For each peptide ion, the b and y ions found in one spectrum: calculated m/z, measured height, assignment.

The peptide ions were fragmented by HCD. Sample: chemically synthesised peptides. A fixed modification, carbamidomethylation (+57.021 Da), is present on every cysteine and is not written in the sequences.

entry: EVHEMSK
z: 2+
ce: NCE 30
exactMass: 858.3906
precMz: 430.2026
data:
  - [147.113, 44, "y1"]
  - [229.118, 5, "b2"]
  - [234.145, 22, "y2"]
  - [316.147, 100, "y5^2"]
  - [365.185, 33, "y3"]
  - [365.681, 6, "y6^2"]
  - [366.177, 19, "b3"]
  - [494.228, 33, "y4"]
  - [495.220, 20, "b4"]
  - [631.287, 51, "y5"]

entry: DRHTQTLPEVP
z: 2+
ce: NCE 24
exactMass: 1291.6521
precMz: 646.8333
data:
  - [116.071, 18, "y1"]
  - [215.139, 7, "y2"]
  - [426.720, 8, "b7^2"]
  - [441.234, 18, "y4"]
  - [475.246, 2, "b8^2"]
  - [539.767, 74, "b9^2"]
  - [554.318, 1, "y5"]
  - [589.302, 100, "b10^2"]
  - [638.300, 4, "b5"]
  - [739.348, 3, "b6"]
  - [852.432, 47, "b7"]
  - [1078.528, 11, "b9"]
  - [1177.596, 19, "b10"]

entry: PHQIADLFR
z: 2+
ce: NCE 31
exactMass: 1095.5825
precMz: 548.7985
data:
  - [175.119, 36, "y1"]
  - [235.119, 94, "b2"]
  - [363.178, 15, "b3"]
  - [435.271, 22, "y3"]
  - [500.272, 89, "y8^2"]
  - [621.336, 34, "y5"]
  - [734.420, 57, "y6"]
  - [862.478, 100, "y7"]
  - [999.537, 9, "y8"]

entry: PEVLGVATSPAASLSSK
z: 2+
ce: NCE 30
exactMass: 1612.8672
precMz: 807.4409
data:
  - [147.113, 11, "y1"]
  - [227.103, 86, "b2"]
  - [234.145, 7, "y2"]
  - [321.177, 7, "y3"]
  - [326.171, 100, "b3"]
  - [434.261, 7, "y4"]
  - [439.255, 19, "b4"]
  - [496.277, 25, "b5"]
  - [521.293, 12, "y5"]
  - [592.330, 11, "y6"]
  - [595.345, 19, "b6"]
  - [666.382, 8, "b7"]
  - [760.420, 33, "y8"]
  - [767.430, 6, "b8"]
  - [847.452, 23, "y9"]
  - [948.500, 38, "y10"]
  - [1019.537, 66, "y11"]
  - [1118.605, 18, "y12"]
  - [1175.627, 56, "y13"]
  - [1288.711, 24, "y14"]

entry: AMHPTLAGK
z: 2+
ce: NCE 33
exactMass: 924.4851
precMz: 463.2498
data:
  - [147.113, 20, "y1"]
  - [203.085, 2, "b2"]
  - [204.134, 19, "y2"]
  - [275.171, 20, "y3"]
  - [293.682, 4, "y6^2"]
  - [340.144, 46, "b3"]
  - [362.211, 35, "y7^2"]
  - [388.255, 13, "y4"]
  - [427.731, 3, "y8^2"]
  - [489.303, 11, "y5"]
  - [538.244, 4, "b5"]
  - [586.356, 100, "y6"]
  - [651.328, 4, "b6"]
  - [722.365, 3, "b7"]
  - [723.415, 11, "y7"]
  - [779.387, 2, "b8"]

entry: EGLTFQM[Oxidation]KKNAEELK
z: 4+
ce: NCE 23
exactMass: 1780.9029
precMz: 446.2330
data:
  - [147.113, 7, "y1"]
  - [187.071, 1, "b2"]
  - [260.197, 9, "y2"]
  - [369.534, 2, "y9^3"]
  - [412.220, 10, "y10^3"]
  - [416.232, 1, "y7^2"]
  - [461.243, 76, "y11^3"]
  - [494.926, 100, "y12^3"]
  - [518.282, 3, "y4"]
  - [532.620, 10, "y13^3"]
  - [551.627, 8, "y14^3"]
  - [553.797, 3, "y9^2"]
  - [589.319, 1, "y5"]
  - [617.827, 5, "y10^2"]
  - [632.821, 1, "b11^2"]
  - [691.361, 3, "y11^2"]
  - [703.362, 1, "y6"]
  - [741.885, 2, "y12^2"]

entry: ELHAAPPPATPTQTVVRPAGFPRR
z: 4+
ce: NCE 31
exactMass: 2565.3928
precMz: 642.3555
data:
  - [175.119, 44, "y1"]
  - [226.119, 4, "b4^2"]
  - [310.164, 31, "b6^2"]
  - [358.690, 53, "b7^2"]
  - [380.193, 42, "b3"]
  - [407.216, 17, "b8^2"]
  - [442.735, 9, "b9^2"]
  - [451.230, 41, "b4"]
  - [461.937, 2, "y12^3"]
  - [478.780, 2, "y8^2"]
  - [493.259, 4, "b10^2"]
  - [495.620, 2, "y13^3"]
  - [522.267, 79, "b5"]
  - [527.971, 72, "y14^3"]
  - [528.315, 70, "y9^2"]
  - [561.653, 16, "y15^3"]
  - [577.849, 9, "y10^2"]
  - [617.683, 14, "y17^3"]
  - [619.320, 26, "b6"]
  - [628.373, 17, "y11^2"]
  - [650.034, 86, "y18^3"]
  - [682.385, 94, "y19^3"]
  - [692.402, 23, "y12^2"]
  - [706.064, 5, "y20^3"]
  - [716.373, 7, "b7"]
  - [742.926, 21, "y13^2"]
  - [791.452, 100, "y14^2"]
  - [800.453, 3, "y7"]
  - [841.976, 19, "y15^2"]
  - [877.495, 18, "y16^2"]
  - [884.462, 11, "b9"]
  - [926.021, 54, "y17^2"]
  - [974.547, 24, "y18^2"]
  - [985.510, 5, "b10"]